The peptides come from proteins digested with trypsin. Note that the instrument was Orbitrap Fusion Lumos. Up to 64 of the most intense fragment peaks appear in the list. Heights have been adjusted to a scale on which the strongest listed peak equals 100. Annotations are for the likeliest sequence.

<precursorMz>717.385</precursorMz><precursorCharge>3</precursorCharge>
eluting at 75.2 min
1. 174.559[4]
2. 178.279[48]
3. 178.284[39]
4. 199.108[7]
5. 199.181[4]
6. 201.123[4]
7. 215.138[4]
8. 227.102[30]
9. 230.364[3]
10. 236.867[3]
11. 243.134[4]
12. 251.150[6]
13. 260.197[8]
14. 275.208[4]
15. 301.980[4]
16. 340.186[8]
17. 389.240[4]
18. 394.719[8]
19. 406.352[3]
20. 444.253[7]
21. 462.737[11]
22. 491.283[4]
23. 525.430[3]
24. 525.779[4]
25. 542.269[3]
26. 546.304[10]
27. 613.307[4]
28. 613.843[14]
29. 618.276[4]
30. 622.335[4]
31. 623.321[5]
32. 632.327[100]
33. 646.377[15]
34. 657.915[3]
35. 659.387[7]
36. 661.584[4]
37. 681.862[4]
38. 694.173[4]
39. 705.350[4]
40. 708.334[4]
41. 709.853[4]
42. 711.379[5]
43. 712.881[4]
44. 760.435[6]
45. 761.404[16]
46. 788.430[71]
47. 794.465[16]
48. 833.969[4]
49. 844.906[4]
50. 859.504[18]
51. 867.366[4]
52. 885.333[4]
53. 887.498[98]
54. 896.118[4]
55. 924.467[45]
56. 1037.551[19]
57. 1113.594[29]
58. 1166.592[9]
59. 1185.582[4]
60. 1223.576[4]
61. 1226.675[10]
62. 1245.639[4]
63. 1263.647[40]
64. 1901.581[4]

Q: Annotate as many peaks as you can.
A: 260.197 [y2 +LK] | 389.240 [y3 +E] | 646.377 [y6 +GTV] | 761.404 [y7 +D] | 924.467 [y8 +Y] | 462.737 [y8(2+)] | 1037.551 [y9 +I] | 1166.592 [y10 +E] | 1263.647 [y11 +P] | 632.327 [y11(2+)] | 681.862 [y12(2+) +V] | 546.304 [b4] | 659.387 [b5 +I] | 788.430 [b6 +E] | 394.719 [b6(2+)] | 887.498 [b7 +V] | 444.253 [b7(2+)] | 1113.594 [b9 +PE] | 1226.675 [b10 +I] | 613.843 [b10(2+)] | 1245.639 [y11-18] | 623.321 [y11-18(2+)] | 760.435 [a6] | 859.504 [a7] | 711.379 [parent-18(3+)] | 199.108 [int. PE-28] | 201.123 [int. TV] | 215.138 [int. EI-28] | 227.102 [int. PE] | 243.134 [int. EI] | 340.186 [int. PEI] | 618.276 [int. PEIYD]

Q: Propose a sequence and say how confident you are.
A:
#1 RLFEIEVPEIYDGTVELK	almost certain, 99%

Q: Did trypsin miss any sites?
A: Missed cleavage count: 1; located after R1.